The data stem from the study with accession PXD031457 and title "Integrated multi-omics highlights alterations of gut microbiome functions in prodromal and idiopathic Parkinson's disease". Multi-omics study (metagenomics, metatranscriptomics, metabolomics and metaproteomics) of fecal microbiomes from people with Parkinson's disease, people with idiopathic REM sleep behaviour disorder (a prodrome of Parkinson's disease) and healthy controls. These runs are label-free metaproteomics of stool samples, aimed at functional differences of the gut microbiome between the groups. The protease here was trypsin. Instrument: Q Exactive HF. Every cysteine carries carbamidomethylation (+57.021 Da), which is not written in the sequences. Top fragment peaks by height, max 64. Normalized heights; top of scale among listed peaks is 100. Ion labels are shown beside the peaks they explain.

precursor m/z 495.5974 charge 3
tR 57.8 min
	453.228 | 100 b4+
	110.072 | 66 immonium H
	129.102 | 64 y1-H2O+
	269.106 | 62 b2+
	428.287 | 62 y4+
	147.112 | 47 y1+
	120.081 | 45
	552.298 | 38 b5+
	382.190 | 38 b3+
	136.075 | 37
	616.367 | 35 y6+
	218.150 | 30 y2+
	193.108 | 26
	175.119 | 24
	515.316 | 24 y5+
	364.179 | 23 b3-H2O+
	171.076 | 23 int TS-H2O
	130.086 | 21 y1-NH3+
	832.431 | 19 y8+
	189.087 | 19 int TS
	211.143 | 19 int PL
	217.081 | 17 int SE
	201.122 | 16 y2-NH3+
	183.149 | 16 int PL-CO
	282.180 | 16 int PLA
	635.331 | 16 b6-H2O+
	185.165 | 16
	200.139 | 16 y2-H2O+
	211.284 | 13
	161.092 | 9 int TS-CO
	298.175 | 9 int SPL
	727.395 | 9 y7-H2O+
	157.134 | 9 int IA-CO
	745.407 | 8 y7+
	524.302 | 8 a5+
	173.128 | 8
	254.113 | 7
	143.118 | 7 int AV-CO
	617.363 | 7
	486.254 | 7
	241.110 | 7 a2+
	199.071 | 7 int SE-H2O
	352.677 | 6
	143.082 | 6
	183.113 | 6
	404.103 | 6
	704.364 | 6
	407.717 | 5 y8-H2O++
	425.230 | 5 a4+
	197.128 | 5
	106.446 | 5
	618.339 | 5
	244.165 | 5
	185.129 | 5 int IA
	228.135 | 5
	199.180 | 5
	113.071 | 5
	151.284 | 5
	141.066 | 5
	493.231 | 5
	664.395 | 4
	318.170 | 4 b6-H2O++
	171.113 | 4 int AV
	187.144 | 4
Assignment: HMIAVTSETSPLAK
Match probability: 50%
Also possible: HMLAVTSETSPLAK (50%)
Mass alone cannot separate the I and L versions.
Measured neutral mass: 1483.770 Da